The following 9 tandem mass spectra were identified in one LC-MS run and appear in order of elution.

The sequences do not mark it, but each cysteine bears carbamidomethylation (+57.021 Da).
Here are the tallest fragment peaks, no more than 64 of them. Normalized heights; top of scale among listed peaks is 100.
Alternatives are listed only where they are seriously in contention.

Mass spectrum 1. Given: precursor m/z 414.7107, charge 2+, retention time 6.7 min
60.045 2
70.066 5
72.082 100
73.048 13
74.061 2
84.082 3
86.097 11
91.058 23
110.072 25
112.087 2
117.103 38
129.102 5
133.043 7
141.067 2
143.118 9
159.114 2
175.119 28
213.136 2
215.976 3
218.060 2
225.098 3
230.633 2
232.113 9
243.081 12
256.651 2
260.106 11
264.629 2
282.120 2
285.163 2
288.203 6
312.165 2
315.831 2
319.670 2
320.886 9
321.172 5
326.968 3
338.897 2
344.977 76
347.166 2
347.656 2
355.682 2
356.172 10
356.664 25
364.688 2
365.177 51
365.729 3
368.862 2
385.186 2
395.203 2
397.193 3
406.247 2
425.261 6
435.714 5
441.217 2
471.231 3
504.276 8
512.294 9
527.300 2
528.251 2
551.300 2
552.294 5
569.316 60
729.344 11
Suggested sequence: VCGSHLR
P(correct): 0.99
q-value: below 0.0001
Residues whose order the peaks leave open: none
Identified fragments:
60.045: imm. S
72.082: imm. V
86.097: imm. L/I
110.072: imm. H
112.087: imm. R-17
133.043: imm. C(cam)
175.119: y1
218.060: int. CG
225.098: int. SH
232.113: a2
256.651: y4^2+
260.106: b2
282.120: int. GSH
285.163: y5^2+
288.203: y2
356.172: y6-18^2+
356.664: y6-17^2+
365.177: y6^2+
395.203: int. GSHL
425.261: y3
512.294: y4
551.300: y5-18
552.294: y5-17
569.316: y5
729.344: y6

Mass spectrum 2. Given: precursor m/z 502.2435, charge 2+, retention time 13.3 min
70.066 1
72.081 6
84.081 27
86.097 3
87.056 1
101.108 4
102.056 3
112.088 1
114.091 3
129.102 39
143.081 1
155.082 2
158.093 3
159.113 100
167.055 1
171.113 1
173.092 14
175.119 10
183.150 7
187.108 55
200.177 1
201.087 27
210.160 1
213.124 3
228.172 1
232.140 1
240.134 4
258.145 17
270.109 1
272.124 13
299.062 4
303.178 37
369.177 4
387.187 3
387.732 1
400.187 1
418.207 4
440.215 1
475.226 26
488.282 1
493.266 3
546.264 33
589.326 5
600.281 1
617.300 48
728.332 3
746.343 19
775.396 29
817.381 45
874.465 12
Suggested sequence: SVAEAAGDAGR
P(correct): 0.99
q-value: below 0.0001
Residues whose order the peaks leave open: S1-V2
Identified fragments:
72.081: imm. V
102.056: imm. E
112.088: imm. R-17
143.081: int. AA
158.093: y1-17
159.113: a2
171.113: int. VA
173.092: int. AE-28
175.119: y1
187.108: b2
201.087: int. AE
232.140: y2
240.134: b3-18
258.145: b3
272.124: int. AEA
303.178: y3
369.177: b4-18
387.187: b4
418.207: y4
440.215: b5-18
475.226: y5
546.264: y6
617.300: y7
728.332: y8-18
746.343: y8
817.381: y9

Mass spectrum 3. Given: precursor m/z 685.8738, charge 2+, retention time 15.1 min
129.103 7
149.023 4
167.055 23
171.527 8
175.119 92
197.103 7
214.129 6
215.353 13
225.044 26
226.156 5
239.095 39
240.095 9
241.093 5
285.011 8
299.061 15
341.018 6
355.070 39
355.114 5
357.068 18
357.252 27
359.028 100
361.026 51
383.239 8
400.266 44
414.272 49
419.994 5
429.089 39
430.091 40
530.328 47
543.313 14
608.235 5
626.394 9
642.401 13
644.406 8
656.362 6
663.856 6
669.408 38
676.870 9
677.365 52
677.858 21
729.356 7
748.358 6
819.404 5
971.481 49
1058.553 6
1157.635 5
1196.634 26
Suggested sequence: GRVGTEELEPKR
P(correct): 0.90
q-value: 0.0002
Residues whose order the peaks leave open: G1-R2, G4-E7, L8-E9, P10-K11
Identified fragments:
175.119: y1
197.103: b2-17
214.129: b2
383.239: y3-17
400.266: y3
642.401: y5
676.870: p-18^2+
677.365: p-17^2+
729.356: b7
971.481: b9
1058.553: y9
1157.635: y10
1196.634: b11

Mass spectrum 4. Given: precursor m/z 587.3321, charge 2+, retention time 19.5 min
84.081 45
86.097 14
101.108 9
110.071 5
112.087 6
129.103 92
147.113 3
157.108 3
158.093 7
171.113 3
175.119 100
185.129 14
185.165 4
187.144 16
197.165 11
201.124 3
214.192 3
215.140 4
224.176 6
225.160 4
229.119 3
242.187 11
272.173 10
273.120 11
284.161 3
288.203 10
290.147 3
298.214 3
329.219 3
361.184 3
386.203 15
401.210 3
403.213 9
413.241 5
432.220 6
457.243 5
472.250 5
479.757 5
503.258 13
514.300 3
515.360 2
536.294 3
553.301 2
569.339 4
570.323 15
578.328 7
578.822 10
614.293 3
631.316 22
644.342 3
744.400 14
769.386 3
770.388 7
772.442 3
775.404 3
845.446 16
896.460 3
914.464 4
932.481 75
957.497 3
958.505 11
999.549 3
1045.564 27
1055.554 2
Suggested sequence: KLSTLQAAADR
P(correct): 0.99
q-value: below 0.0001
Residues whose order the peaks leave open: none
Identified fragments:
84.081: imm. K-17
86.097: imm. L/I
101.108: a1
112.087: imm. R-17
157.108: y1-18
158.093: y1-17
175.119: y1
187.144: int. TL-28
201.124: int. LS
214.192: a2
215.140: int. TL
224.176: b2-18
225.160: b2-17
242.187: b2
273.120: y2-17
290.147: y2
329.219: b3
361.184: y3
413.241: b4-17
432.220: y4
503.258: y5
578.328: p-18^2+
578.822: p-17^2+
614.293: y6-17
631.316: y6
744.400: y7
845.446: y8
914.464: y9-18
932.481: y9
999.549: b10
1045.564: y10

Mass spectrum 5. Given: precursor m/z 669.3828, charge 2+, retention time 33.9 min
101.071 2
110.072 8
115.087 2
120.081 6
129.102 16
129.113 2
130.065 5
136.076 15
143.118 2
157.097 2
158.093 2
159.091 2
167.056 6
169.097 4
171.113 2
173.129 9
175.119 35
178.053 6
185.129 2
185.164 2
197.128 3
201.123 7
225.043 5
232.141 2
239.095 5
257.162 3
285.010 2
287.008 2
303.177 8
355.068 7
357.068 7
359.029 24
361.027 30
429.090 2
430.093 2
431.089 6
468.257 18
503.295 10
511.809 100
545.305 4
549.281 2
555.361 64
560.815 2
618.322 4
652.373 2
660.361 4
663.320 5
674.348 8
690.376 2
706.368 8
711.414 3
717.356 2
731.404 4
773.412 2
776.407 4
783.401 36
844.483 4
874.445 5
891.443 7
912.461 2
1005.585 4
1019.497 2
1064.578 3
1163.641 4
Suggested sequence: SLDPVRDPALVR
P(correct): 0.90
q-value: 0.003
Residues whose order the peaks leave open: S1-L2, P4-D7, P8-L10
Identified fragments:
129.113: imm. R
158.093: y1-17
169.097: int. PA
173.129: a2
175.119: y1
185.129: int. AL
197.128: int. PV
201.123: b2
257.162: y2-17
468.257: int. DPVR
503.295: y9-17^2+
511.809: y9^2+
555.361: y5
560.815: y10-17^2+
652.373: y6-18
783.401: b7
1005.585: y9-17
1064.578: b10
1163.641: b11

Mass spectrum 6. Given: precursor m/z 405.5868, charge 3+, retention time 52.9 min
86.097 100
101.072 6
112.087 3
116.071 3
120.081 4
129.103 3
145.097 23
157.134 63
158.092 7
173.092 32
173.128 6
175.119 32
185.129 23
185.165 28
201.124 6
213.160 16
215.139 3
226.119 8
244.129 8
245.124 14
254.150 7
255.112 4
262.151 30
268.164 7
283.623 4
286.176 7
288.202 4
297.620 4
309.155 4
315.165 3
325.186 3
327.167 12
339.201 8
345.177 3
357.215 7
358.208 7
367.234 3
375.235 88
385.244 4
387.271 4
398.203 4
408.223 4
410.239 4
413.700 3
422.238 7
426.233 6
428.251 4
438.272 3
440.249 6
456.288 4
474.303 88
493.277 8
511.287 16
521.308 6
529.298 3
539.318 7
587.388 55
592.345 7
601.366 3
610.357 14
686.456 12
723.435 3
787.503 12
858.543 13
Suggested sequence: ALTAATVLVLSR
P(correct): 0.99
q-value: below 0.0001
Residues whose order the peaks leave open: A1-L2
Identified fragments:
86.097: imm. L/I
112.087: imm. R-17
145.097: int. TA-28
157.134: a2
158.092: y1-17
173.092: int. TA
173.128: int. TV-28
175.119: y1
185.129: b2
185.165: int. VL-28
201.124: int. TV
213.160: int. VL
215.139: int. LT
226.119: int. TAA-18
244.129: int. TAA
245.124: y2-17
262.151: y2
268.164: b3-18
286.176: b3
339.201: b4-18
345.177: int. TAAT
357.215: b4
358.208: y3-17
375.235: y3
385.244: int. ATVL
410.239: b5-18
428.251: b5
456.288: y4-18
474.303: y4
511.287: b6-18
529.298: b6
587.388: y5
610.357: b7-18
686.456: y6
723.435: b8-18
787.503: y7
858.543: y8

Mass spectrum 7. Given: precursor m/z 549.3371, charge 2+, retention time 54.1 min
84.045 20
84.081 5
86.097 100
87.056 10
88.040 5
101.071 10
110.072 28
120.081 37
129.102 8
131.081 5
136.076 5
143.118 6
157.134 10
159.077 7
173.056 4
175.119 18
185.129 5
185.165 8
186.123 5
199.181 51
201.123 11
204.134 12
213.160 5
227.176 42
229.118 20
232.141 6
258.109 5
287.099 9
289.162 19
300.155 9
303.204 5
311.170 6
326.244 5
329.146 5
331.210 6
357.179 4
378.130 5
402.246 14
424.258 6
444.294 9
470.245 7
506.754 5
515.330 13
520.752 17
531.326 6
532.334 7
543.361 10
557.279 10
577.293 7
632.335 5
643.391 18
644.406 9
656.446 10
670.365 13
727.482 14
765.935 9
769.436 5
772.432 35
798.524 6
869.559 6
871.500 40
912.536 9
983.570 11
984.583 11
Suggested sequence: LDAAALVLVGR
P(correct): 0.99
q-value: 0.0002
Residues whose order the peaks leave open: none
Identified fragments:
86.097: imm. L/I
88.040: imm. D
175.119: y1
201.123: a2
229.118: b2
232.141: y2
258.109: int. DAA
300.155: b3
329.146: int. DAAA
331.210: y3
444.294: y4
543.361: y5
656.446: y6
727.482: y7
798.524: y8
869.559: y9
984.583: y10
Another precursor seems to contribute: LLVEQLIGGR (2+), giving b2 227.176, y3 289.162, b3 326.244, y4 402.246, y5 515.330, y6 643.391, y7 772.432, y8 871.500

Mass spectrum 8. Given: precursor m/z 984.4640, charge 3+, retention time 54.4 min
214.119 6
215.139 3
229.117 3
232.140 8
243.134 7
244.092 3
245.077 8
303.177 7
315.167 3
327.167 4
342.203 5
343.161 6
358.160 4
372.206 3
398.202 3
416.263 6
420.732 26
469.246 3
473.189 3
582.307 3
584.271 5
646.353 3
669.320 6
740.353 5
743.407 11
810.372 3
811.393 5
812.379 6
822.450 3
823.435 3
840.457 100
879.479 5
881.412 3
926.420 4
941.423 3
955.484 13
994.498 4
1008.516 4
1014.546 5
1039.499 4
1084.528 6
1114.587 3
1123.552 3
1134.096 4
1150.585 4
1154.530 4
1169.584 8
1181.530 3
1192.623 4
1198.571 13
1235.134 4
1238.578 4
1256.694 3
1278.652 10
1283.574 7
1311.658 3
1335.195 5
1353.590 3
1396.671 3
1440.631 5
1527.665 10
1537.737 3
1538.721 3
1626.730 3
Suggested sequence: AAAEPTQAADLDELDELNEDPPTELAGR
P(correct): 0.99
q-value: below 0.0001
Residues whose order the peaks leave open: P5-Q7, D15-E16, T23-E24, G27-R28
Identified fragments:
214.119: b3
215.139: int. EL-28
229.117: int. DL
232.140: y2
243.134: int. EL
244.092: int. NE
245.077: int. DE
303.177: y3
315.167: y6-17^2+
327.167: int. PTQ
343.161: b4
358.160: int. LDE
372.206: y7^2+
398.202: int. PTQA
416.263: y4
420.732: y8^2+
469.246: y9-18^2+
473.189: int. DLDE
584.271: int. PTQAAD
646.353: y6
669.320: b7
740.353: b8
743.407: y7
811.393: b9
822.450: y8-18
823.435: y8-17
840.457: y8
926.420: b10
955.484: y9
1039.499: b11
1084.528: y10
1154.530: b12
1198.571: y11
1283.574: b13
1311.658: y12
1396.671: b14

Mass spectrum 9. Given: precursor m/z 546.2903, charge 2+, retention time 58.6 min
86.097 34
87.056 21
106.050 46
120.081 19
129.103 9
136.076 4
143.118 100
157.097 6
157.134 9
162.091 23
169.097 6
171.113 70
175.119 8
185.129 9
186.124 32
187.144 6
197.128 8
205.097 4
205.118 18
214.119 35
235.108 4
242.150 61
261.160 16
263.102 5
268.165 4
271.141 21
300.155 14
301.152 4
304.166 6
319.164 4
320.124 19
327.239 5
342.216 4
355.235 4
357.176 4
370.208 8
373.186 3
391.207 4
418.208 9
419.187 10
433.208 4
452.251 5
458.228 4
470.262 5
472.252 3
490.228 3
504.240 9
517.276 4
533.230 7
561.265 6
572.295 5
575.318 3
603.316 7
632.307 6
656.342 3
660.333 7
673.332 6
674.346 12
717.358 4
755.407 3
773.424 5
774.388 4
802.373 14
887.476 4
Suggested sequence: GIALDFGVNVS
P(correct): 0.99
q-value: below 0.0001
Residues whose order the peaks leave open: G1-I2, F6-G7
Identified fragments:
86.097: imm. L/I
87.056: imm. N
106.050: y1
120.081: imm. F
129.103: int. GV-28
143.118: a2
157.097: int. GV
157.134: int. IA-28
171.113: b2
185.129: int. IA
186.124: int. VN-28
205.097: int. FG
205.118: y2
214.119: int. VN
235.108: int. DF-28
242.150: b3
263.102: int. DF
271.141: int. GVN
300.155: int. ALD
301.152: y3-18
304.166: int. FGV
319.164: y3
320.124: int. DFG
327.239: a4
355.235: b4
370.208: int. GVNV
418.208: int. FGVN
433.208: int. LDFG
452.251: b5-18
458.228: y5-17
470.262: b5
656.342: b7-18
674.346: b7
755.407: b8-18
773.424: b8
887.476: b9

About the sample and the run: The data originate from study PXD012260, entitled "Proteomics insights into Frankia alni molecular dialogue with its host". The sample was prepared from Frankia alni ACN14a. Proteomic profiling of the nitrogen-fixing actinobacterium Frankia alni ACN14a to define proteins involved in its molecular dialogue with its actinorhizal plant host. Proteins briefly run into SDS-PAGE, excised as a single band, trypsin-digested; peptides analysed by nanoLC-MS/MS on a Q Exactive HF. Sample conditions: strain: ACN14a. Digest: trypsin.